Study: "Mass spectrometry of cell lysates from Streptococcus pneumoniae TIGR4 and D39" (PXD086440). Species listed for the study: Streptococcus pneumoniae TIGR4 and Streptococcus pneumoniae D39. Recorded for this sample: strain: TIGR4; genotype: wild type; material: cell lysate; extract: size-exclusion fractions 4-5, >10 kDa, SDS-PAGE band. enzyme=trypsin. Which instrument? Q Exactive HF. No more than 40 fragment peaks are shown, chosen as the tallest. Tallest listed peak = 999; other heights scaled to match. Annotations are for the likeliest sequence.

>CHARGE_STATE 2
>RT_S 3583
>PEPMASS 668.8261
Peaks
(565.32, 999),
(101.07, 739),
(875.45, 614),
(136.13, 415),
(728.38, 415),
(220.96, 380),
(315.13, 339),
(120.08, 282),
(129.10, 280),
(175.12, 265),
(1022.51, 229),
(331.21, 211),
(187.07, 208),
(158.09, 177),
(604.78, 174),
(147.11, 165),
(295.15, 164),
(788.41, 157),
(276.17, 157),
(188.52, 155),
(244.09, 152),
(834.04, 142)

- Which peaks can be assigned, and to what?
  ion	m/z
y5	565.32
y7	875.45
y6	728.38
b3	315.13
F immonium	120.08
y1	175.12
y8	1022.51
y3	331.21
b2	187.07
y1-NH3	158.09

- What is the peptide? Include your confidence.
  ADQFFYPHGVR, probability 0.99

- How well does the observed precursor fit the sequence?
  The calculated m/z comes out at 668.8253, for an error of +1.2 ppm.

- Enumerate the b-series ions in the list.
  b2 and b3.

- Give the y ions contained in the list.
  y1, y3, y5, y6, y7 and y8.

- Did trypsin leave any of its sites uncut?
  Zero.